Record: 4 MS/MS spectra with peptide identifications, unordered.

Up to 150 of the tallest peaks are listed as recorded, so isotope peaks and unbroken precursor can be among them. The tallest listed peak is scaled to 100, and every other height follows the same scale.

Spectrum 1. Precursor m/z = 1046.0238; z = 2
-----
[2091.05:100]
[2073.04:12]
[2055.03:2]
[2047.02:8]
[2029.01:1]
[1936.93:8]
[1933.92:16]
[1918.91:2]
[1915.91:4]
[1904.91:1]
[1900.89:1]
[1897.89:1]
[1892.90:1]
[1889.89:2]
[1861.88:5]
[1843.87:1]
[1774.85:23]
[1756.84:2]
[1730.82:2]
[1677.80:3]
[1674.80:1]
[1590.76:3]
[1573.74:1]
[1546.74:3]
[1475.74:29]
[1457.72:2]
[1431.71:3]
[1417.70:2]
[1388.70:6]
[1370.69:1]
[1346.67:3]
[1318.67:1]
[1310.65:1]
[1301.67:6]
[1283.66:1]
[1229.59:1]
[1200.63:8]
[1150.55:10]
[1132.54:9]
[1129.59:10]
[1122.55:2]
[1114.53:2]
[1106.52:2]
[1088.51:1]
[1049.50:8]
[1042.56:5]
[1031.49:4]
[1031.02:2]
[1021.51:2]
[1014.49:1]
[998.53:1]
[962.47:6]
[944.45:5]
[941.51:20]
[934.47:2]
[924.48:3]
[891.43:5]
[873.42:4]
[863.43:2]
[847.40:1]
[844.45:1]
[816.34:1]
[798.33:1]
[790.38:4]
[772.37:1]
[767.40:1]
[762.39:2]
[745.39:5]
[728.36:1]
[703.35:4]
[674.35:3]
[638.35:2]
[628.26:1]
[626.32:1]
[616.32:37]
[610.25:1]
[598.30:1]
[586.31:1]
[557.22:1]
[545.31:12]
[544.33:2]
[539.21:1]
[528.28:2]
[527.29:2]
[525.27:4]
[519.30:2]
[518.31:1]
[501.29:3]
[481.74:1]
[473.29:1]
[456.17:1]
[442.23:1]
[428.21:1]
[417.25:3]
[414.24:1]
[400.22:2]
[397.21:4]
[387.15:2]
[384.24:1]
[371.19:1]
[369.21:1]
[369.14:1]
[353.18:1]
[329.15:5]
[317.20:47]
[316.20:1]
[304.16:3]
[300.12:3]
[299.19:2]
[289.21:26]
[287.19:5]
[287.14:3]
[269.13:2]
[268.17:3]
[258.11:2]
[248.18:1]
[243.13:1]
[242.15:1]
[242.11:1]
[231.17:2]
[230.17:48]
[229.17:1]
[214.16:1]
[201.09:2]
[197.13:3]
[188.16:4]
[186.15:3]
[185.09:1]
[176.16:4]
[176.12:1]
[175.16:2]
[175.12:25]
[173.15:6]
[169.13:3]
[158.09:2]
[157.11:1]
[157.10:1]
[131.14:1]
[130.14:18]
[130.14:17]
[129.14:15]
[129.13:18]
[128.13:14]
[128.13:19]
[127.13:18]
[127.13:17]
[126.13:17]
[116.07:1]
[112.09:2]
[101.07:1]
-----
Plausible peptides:
1. [TMT6plex]-SPSDSSTASTPVAEQIER (prob. 0.99)
Calculated mass: 2090.0330 Da; Mass error: +0.0 ppm; Bonds covered: 17 of 17; Neutral mass: 2090.033 Da
Matched peaks: y1 = 175.12; y2 = 304.16; y3 = 417.25; y4 = 545.31; y5 = 674.35; y6 = 745.39; y7 = 844.45; y8 = 941.51; y9 = 1042.56; y10 = 1129.59; y11 = 1200.63; y12 = 1301.67; y13 = 1388.70; y14 = 1475.74; y15 = 1590.76; y16 = 1677.80; y17 = 1774.85; b1 = 317.20; b3 = 501.29; b4 = 616.32; b5 = 703.35; b6 = 790.38; b7 = 891.43; b8 = 962.47; b9 = 1049.50; b10 = 1150.55; b12 = 1346.67; b13 = 1417.70; b14 = 1546.74; b15 = 1674.80; y1-18 = 157.11; y1-17 = 158.09; y2-17 = 287.14; y3-17 = 400.22; y4-18 = 527.29; y4-17 = 528.28; y6-17 = 728.36; y8-17 = 924.48; y12-18 = 1283.66; y13-18 = 1370.69; y14-18 = 1457.72; y15-17 = 1573.74; y17-18 = 1756.84; b4-18 = 598.30; b6-18 = 772.37; b7-18 = 873.42; b8-18 = 944.45; b9-18 = 1031.49; b10-18 = 1132.54; b11-18 = 1229.59; a1 = 289.21; a3 = 473.29; a6 = 762.39; a7 = 863.43; a8 = 934.47; a9 = 1021.51; a10 = 1122.55; a12 = 1318.67; precursor = 2091.05; internal PS-28 = 157.10; internal PV-28 = 169.13; internal PS = 185.09; internal PV = 197.13; internal AE = 201.09; internal QI-28 = 214.16; internal QI = 242.15; internal IE = 243.13; internal EQ = 258.11; internal PVA = 268.17; internal PSD = 300.12; internal AEQ = 329.15; internal EQI-18 = 353.18; internal TPVA = 369.21; internal EQI = 371.19; internal PSDS = 387.15; internal PVAE = 397.21; internal AEQI = 442.23; internal PVAEQ = 525.27; internal PVAEQI = 638.35; Imm-Q = 101.07; Imm-R-17 = 112.09; cleaved tag = 230.17; reporter ion = 126.13; reporter ion = 127.13; reporter ion = 127.13; reporter ion = 128.13; reporter ion = 128.13; reporter ion = 129.13; reporter ion = 129.14; reporter ion = 130.14; reporter ion = 130.14; reporter ion = 131.14; y1 M+1 = 176.12; cleaved tag M+1 = 231.17

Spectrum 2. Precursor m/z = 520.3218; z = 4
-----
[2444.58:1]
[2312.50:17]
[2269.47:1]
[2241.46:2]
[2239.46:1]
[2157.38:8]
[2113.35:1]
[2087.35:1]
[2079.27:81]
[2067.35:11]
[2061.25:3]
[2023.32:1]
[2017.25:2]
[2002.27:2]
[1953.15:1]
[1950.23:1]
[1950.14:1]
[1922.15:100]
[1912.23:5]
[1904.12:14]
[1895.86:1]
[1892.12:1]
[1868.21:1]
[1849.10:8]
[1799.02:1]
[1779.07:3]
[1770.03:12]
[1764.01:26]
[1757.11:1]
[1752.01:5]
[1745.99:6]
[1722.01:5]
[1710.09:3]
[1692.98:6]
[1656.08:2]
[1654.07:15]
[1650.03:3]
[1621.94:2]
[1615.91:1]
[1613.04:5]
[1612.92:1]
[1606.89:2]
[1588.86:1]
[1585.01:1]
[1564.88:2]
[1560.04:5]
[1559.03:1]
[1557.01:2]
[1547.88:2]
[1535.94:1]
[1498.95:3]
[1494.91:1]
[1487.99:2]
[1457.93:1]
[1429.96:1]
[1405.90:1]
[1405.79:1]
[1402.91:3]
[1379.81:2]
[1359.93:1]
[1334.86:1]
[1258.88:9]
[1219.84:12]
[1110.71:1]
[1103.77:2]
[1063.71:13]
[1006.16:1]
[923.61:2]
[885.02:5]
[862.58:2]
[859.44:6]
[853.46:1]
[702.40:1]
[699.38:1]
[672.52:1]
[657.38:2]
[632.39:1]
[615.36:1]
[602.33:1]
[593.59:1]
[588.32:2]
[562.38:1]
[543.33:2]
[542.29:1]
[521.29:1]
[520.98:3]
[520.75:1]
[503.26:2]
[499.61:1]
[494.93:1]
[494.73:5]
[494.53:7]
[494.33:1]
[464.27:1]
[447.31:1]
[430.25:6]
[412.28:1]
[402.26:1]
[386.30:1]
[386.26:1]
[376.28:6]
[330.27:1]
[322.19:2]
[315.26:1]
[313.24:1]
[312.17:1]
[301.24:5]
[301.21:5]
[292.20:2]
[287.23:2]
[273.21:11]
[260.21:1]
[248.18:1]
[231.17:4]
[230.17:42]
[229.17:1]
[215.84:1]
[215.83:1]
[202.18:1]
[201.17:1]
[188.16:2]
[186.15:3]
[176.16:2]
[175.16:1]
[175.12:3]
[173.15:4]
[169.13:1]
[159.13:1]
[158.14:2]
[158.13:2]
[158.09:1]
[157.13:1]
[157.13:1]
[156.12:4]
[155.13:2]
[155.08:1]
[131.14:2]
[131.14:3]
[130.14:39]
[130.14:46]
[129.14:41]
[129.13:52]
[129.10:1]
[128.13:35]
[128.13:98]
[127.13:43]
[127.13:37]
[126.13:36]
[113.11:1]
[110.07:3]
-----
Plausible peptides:
1. [TMT6plex]-AELNSDK[TMT6plex]K[TMT6plex]EK[TMT6plex] (prob. 0.90)
Calculated mass: 2077.2554 Da; Mass error: +1.3 ppm; Bonds covered: 8 of 9; Neutral mass: 2077.258 Da
Matched peaks: y1 = 376.28; y3 = 862.58; y4 = 1219.84; y5 = 1334.86; y7 = 1535.94; b1 = 301.21; b2 = 430.25; b3 = 543.33; b4 = 657.38; b6 = 859.44; a1 = 273.21; a2 = 402.26; cleaved tag = 230.17; reporter ion = 126.13; reporter ion = 127.13; reporter ion = 127.13; reporter ion = 128.13; reporter ion = 128.13; reporter ion = 129.13; reporter ion = 129.14; reporter ion = 130.14; reporter ion = 130.14; reporter ion = 131.14; reporter ion = 131.14; cleaved tag M+1 = 231.17

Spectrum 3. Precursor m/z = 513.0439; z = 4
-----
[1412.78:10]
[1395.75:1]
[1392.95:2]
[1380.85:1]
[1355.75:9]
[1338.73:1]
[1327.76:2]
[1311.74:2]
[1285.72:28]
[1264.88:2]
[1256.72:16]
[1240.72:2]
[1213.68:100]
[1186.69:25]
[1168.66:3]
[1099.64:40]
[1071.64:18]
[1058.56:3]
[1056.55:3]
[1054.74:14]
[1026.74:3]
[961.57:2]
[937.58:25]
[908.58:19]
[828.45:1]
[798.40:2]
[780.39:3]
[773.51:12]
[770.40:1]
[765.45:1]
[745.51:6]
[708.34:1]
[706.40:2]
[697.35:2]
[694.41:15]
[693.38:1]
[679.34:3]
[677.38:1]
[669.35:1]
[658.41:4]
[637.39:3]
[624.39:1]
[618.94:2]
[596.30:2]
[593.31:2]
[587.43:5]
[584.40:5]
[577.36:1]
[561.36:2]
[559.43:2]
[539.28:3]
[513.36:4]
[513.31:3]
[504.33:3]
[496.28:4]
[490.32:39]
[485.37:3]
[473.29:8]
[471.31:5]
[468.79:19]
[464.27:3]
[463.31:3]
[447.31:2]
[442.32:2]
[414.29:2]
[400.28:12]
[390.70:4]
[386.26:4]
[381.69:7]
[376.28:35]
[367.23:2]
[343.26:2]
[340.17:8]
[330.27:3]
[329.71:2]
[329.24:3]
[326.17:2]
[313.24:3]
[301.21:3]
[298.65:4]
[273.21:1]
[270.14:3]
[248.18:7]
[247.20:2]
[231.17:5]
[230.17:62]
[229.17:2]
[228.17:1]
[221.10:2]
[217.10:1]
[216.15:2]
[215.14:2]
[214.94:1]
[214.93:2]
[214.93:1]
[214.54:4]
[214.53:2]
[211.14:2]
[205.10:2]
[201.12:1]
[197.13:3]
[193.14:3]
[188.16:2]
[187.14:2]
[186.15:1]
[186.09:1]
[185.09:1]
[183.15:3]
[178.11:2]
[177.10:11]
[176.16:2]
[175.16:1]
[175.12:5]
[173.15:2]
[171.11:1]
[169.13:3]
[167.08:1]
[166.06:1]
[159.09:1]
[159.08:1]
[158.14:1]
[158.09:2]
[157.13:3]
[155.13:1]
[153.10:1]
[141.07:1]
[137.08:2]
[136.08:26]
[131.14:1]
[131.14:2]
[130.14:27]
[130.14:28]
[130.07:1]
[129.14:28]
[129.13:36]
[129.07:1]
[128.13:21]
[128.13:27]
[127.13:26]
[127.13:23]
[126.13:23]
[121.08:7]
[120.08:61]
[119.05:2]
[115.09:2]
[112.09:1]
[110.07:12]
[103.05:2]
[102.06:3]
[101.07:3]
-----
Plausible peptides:
1. [TMT6plex]-K[TMT6plex]WYYNAAGFNK[TMT6plex] (prob. 0.99)
Calculated mass: 2048.1452 Da; Mass error: +0.6 ppm; Bonds covered: 10 of 10; Neutral mass: 2048.146 Da
Matched peaks: y1 = 376.28; y2 = 490.32; y3 = 637.39; y4 = 694.41; y5 = 765.45; b1 = 587.43; b2 = 773.51; b3^2 = 468.79; b4 = 1099.64; b5 = 1213.68; b7 = 1355.75; b8 = 1412.78; y2-17 = 473.29; y4-17 = 677.38; b7-17 = 1338.73; b8-17 = 1395.75; b10-18^2 = 828.45; a1 = 559.43; a2 = 745.51; a3 = 908.58; a4 = 1071.64; a7 = 1327.76; internal AG-28 = 101.07; internal AG = 129.07; internal NA-28 = 158.09; internal GF-28 = 177.10; internal NA = 186.09; internal GF = 205.10; Imm-F = 120.08; Imm-Y = 136.08; Imm-W = 159.09; cleaved tag = 230.17; reporter ion = 126.13; reporter ion = 127.13; reporter ion = 127.13; reporter ion = 128.13; reporter ion = 128.13; reporter ion = 129.13; reporter ion = 129.14; reporter ion = 130.14; reporter ion = 130.14; reporter ion = 131.14; reporter ion = 131.14; Imm-F M+1 = 121.08; Imm-Y M+1 = 137.08; internal GF-28 M+1 = 178.11; cleaved tag M+1 = 231.17

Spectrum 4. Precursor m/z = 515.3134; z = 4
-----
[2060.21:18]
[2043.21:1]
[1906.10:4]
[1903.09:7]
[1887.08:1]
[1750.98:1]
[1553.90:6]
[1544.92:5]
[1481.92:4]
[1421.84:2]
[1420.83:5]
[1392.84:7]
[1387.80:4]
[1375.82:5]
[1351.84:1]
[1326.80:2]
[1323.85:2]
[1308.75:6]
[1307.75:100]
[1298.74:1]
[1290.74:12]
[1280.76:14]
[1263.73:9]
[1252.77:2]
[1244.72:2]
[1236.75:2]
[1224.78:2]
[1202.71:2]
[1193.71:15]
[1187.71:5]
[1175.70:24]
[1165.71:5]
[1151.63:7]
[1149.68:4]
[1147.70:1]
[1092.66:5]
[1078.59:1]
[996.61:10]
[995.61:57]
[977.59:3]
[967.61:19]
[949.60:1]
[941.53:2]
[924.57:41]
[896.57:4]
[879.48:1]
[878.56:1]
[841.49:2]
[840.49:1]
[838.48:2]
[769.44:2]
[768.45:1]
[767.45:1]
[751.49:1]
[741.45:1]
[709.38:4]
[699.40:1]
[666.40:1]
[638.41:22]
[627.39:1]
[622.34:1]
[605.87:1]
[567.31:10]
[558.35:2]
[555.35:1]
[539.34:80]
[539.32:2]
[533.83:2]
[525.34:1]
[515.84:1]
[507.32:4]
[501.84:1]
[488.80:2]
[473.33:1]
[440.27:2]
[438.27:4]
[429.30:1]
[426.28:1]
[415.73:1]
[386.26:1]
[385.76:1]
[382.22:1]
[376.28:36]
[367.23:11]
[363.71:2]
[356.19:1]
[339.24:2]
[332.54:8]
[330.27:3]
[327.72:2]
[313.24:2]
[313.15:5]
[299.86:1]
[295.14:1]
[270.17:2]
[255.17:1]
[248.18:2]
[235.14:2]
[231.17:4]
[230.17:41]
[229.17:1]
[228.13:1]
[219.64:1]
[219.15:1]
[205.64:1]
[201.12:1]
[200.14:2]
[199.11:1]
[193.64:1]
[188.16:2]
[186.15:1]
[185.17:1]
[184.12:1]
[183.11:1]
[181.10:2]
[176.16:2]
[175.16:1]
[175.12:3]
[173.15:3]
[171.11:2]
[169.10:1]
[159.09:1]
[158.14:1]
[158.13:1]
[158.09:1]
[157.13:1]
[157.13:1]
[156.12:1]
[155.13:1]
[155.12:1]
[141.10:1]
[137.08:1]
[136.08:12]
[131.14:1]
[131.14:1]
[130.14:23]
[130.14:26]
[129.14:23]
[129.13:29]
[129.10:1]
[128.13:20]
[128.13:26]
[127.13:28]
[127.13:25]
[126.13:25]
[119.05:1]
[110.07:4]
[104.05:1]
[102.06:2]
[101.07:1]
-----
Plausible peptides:
1. [TMT6plex]-HAEK[TMT6plex]APTNIVYK[TMT6plex] (prob. 0.99)
Calculated mass: 2057.2242 Da; Mass error: +0.1 ppm; Bonds covered: 11 of 11; Neutral mass: 2057.224 Da
Matched peaks: y1 = 376.28; y2 = 539.34; y2^2 = 270.17; y3 = 638.41; y4 = 751.49; b1 = 367.23; b2 = 438.27; b2^2 = 219.64; b3 = 567.31; b4 = 924.57; b5 = 995.61; b5^3 = 332.54; b6 = 1092.66; b7 = 1193.71; b8 = 1307.75; b9 = 1420.83; b5-18 = 977.59; b7-18 = 1175.70; a1 = 339.24; a3 = 539.32; a4 = 896.57; a5 = 967.61; a7 = 1165.71; a9 = 1392.84; internal AP-28 = 141.10; internal AP = 169.10; internal PT-28 = 171.11; internal PT-18 = 181.10; internal PT = 199.11; internal NI-28 = 200.14; internal NI = 228.13; internal PTN-18 = 295.14; internal PTN = 313.15; internal K[TMT6plex]A = 429.30; internal AEK[TMT6plex] = 558.35; Imm-E = 102.06; Imm-H = 110.07; Imm-Y = 136.08; cleaved tag = 230.17; reporter ion = 126.13; reporter ion = 127.13; reporter ion = 127.13; reporter ion = 128.13; reporter ion = 128.13; reporter ion = 129.13; reporter ion = 129.14; reporter ion = 130.14; reporter ion = 130.14; reporter ion = 131.14; reporter ion = 131.14; Imm-Y M+1 = 137.08; cleaved tag M+1 = 231.17; b5 M+1 = 996.61; b8 M+1 = 1308.75; b9 M+1 = 1421.84

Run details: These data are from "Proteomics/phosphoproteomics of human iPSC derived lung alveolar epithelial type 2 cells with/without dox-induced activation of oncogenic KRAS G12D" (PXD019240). Sample from Homo sapiens. Peptides were produced with trypsin as the protease. Instrument for these spectra: Q Exactive HF-X. The peak lists were processed by MaxQuant, which moves fragments of known charge to their 1+ m/z.